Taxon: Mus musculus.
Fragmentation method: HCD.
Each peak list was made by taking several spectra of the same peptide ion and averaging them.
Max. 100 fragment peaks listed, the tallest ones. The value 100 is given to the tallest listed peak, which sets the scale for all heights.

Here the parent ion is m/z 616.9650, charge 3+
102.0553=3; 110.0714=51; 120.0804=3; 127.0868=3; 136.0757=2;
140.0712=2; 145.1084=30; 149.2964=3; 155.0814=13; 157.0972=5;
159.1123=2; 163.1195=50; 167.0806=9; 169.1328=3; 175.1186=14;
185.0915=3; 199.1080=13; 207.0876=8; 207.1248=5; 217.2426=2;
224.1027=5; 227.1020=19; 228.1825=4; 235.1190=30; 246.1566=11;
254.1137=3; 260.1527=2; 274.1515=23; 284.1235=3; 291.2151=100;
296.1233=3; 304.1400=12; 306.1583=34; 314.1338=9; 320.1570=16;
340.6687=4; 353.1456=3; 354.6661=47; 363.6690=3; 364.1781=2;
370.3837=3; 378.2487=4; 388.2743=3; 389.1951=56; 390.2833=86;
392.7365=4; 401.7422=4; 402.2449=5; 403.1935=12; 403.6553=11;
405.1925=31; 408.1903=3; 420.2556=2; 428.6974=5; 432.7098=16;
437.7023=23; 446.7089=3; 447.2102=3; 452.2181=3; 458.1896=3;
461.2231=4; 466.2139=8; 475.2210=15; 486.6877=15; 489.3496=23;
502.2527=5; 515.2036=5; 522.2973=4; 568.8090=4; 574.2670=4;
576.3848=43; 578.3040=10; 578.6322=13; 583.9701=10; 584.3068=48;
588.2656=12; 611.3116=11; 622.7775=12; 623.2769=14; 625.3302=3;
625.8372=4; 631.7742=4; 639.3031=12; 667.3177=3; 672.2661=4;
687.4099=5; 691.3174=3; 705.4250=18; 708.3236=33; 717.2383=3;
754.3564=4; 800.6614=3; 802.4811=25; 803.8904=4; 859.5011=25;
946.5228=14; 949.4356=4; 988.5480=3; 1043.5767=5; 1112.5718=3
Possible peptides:
1. (itraq4)-EMPHS(ph)PSGPESVVK(itraq4) - 0.99
PTMs: an iTRAQ 4-plex tag on the N-terminus, phosphorylation on S5 and an iTRAQ 4-plex tag on K14; Cleavages seen: 12 of 13; Residues whose order the peaks leave open: P3-H4
Peak identities: 102.0553 Imm-E | 110.0714 Imm-H | 127.0868 int. GP-CO | 145.1084 intact tag | 155.0814 int. GP | 157.0972 int. PS-CO | 167.0806 int. PS-H2O | 185.0915 int. PS | 199.1080 int. PE-CO | 207.1248 int. PH-CO | 227.1020 int. PE | 235.1190 int. PH | 246.1566 a1 | 274.1515 b1 | 284.1235 int. GPE | 291.2151 y1 | 296.1233 int. PES-H2O | 314.1338 int. PES | 320.1570 b4^2+ | 354.6661 b5-H3PO4^2+ | 390.2833 y2 | 392.7365 y6-H2O^2+ | 401.7422 y6^2+ | 403.1935 b6-H3PO4^2+ | 403.6553 b5^2+ | 405.1925 b2 | 446.7089 b7-H3PO4^2+ | 447.2102 b7-H3PO4^2+ iso1 | 475.2210 b8-H3PO4^2+ | 486.6877 b7-H2O^2+ | 489.3496 y3 | 515.2036 b8-H2O^2+ | 522.2973 y9^2+ | 576.3848 y4 | 584.3068 parent-H3PO4^3+ | 588.2656 b10-H3PO4^2+ | 611.3116 a4 | 625.3302 y11-H3PO4^2+ | 625.8372 y11-H3PO4^2+ iso1 | 639.3031 b4 | 687.4099 y5-H2O | 705.4250 y5 | 708.3236 b5-H3PO4 | 802.4811 y6 | 859.5011 y7 | 946.5228 y8 | 949.4356 b8-H3PO4 | 1043.5767 y9